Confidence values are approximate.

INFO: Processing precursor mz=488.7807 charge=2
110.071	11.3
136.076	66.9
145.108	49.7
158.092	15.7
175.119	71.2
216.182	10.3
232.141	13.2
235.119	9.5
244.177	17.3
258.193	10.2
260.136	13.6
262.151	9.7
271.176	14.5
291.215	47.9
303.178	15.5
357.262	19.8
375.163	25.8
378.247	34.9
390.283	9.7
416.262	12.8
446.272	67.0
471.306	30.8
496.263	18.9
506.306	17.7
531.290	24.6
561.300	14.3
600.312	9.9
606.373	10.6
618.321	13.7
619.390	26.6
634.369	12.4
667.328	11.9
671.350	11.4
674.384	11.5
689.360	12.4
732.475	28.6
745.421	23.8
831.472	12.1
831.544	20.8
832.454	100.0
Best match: [+144.1021]-SALDSAIR
Conf.: near certain, 99%
Modifications: an iTRAQ 4-plex tag on the N-terminus; Backbone bonds with an ion: 7 of 7; From protein: Protein FAM3C (Fam3c, Q91VU0); Position in protein: 42-49; Species: Mus musculus; Residues the ladder does not order: none
Assigned peaks: y1 = 175.119; y4 = 446.272; y5 = 561.300; y6 = 674.384; y7 = 745.421; b1 = 232.141; b2 = 303.178; b3 = 416.262; b4 = 531.290; b5 = 618.321; b6 = 689.360; y1-17 = 158.092; y2-17 = 271.176; b5-18 = 600.312; b6-18 = 671.350; tag ion = 145.108

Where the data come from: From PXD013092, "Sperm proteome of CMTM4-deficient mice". Sample source (organism): Mus musculus. Sample conditions: material: sperm; itraq mix: Cmtm4 knockout and wild type. Protein cleavage by trypsin. The peptides were measured on Q Exactive.